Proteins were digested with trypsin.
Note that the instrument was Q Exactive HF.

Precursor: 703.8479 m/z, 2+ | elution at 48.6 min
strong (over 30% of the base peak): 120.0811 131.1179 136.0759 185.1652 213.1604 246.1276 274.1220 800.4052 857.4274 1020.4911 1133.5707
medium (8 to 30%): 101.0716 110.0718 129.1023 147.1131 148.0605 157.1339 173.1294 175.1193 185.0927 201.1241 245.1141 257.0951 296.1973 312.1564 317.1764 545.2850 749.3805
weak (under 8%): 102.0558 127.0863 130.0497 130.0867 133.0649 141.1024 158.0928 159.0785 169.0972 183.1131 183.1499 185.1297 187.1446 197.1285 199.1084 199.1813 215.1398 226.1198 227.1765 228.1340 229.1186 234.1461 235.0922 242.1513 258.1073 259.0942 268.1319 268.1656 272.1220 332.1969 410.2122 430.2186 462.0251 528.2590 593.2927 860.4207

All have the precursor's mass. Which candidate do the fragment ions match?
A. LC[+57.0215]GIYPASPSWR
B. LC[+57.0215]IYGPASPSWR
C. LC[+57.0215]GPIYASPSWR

B. Count the b and y ions that match: 5 for A, 7 for B and 4 for C.

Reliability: 99%
Assigned peaks: 175.1193 [y1], 545.2850 [y4], 800.4052 [y7], 857.4274 [y8], 1020.4911 [y9], 1133.5707 [y10], 274.1220 [b2], 158.0928 [y1-NH3], 430.2186 [y3-H2O], 528.2590 [y4-NH3], 246.1276 [a2], 141.1024 [int. PA-CO], 159.0785 [int. AS], 169.0972 [int. PA], 185.0927 [int. SP], 226.1198 [int. GPA], 272.1220 [int. SPS], 136.0759 [imm(Y)]